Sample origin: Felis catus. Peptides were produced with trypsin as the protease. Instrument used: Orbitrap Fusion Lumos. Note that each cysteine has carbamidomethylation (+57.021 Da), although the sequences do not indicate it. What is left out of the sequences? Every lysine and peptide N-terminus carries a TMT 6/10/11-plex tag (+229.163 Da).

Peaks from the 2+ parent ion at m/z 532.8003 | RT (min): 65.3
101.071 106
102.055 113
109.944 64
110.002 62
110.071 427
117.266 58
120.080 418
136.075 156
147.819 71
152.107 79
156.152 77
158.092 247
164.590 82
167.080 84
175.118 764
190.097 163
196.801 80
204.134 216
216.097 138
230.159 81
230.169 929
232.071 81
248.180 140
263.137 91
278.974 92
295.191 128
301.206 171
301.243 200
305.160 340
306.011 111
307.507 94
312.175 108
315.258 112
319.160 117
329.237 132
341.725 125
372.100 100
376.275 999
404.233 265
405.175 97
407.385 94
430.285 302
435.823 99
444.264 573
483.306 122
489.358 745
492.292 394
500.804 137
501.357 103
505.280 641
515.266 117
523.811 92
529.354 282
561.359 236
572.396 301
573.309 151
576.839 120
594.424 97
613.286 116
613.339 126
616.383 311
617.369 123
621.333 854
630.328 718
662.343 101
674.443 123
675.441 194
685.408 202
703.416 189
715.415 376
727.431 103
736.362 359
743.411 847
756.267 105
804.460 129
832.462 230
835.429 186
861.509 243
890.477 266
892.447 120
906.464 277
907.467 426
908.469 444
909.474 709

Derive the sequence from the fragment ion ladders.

With a charge of 2+, the precursor at m/z 532.8003 amounts to 1063.586 Da as a neutral molecule.

y ions read from the C-terminal end; the starting point is water plus a proton (19.018):
y1 175.118: +156.100 = R
y? 492.292: +317.174 = an unread stretch
y? 621.333: +129.041 = E
y? 736.362: +115.029 = D
Between the last y ion and the whole peptide (MH+): 328.23 = V with the terminal +229.16

b ions: N-terminus first, starting mass one proton (1.007):
b1 329.237: +328.230 = V with the terminal +229.16
b2 444.264: +115.027 = D
b3 573.309: +129.045 = E
b4 630.328: +57.019 = G
b5 743.411: +113.083 = L/I
b6 890.477: +147.066 = F
From: last b ion; to: whole peptide (MH+ - H2O); difference: 156.11 = R

The peptide that matches is VDEGLFR, with a calculated mass of 1063.586 Da. Note that the steps do not separate L from I.

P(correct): 99%
Labelled peaks: 102.06 = immonium E | 120.08 = immonium F | 158.09 = y_1-NH3 | 175.12 = y_1 | 230.17 = tag ion | 301.24 = a_1 | 305.16 = y_2-NH3 | 329.24 = b_1 | 444.26 = b_2 | 492.29 = y_4 | 573.31 = b_3 | 621.33 = y_5 | 630.33 = b_4 | 715.42 = a_5 | 736.36 = y_6 | 743.41 = b_5 | 890.48 = b_6